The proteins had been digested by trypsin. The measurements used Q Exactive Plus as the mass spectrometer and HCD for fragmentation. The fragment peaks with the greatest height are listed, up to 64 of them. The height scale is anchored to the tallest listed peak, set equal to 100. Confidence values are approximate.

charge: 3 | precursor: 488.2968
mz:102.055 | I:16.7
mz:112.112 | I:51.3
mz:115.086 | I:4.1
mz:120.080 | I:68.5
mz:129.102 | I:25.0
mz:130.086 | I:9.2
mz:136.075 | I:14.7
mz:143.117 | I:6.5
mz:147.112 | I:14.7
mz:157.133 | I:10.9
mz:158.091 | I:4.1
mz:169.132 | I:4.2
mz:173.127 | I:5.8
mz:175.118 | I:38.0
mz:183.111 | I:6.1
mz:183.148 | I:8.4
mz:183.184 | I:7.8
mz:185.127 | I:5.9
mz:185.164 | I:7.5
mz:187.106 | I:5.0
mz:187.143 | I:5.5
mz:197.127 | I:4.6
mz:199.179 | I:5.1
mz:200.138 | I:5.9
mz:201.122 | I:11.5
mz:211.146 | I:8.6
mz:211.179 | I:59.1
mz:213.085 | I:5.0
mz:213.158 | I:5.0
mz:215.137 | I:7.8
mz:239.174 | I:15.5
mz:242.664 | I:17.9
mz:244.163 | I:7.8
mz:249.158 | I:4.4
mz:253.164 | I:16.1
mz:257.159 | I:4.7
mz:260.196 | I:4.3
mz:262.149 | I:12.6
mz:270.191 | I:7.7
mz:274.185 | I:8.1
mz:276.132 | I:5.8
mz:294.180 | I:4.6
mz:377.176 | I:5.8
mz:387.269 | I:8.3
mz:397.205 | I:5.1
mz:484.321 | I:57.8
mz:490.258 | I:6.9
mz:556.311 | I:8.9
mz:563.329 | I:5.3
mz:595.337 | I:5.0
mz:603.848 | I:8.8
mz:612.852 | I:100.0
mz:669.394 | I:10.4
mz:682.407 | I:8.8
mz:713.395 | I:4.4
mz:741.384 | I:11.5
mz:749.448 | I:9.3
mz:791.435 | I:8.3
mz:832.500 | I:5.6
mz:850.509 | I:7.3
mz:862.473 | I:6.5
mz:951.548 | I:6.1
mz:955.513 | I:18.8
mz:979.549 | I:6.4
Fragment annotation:
mz,ion
175.118,y1
274.185,y2
387.269,y3
484.321,y4
242.664,y4^2
955.513,y9
556.311,y10^2
612.852,y11^2
669.394,y12^2
239.174,b2
850.509,b8
979.549,b9
158.091,y1-NH3
257.159,y2-NH3
603.848,y11-H2O^2
832.500,b8-H2O
211.179,a2
185.164,internal LV-CO
213.158,internal LV
270.191,internal LR
102.055,imm. E
Proposed peptide: [+26.0157]-VLLRPSGTEPLVR - 80%
Neutral mass: 1461.869 Da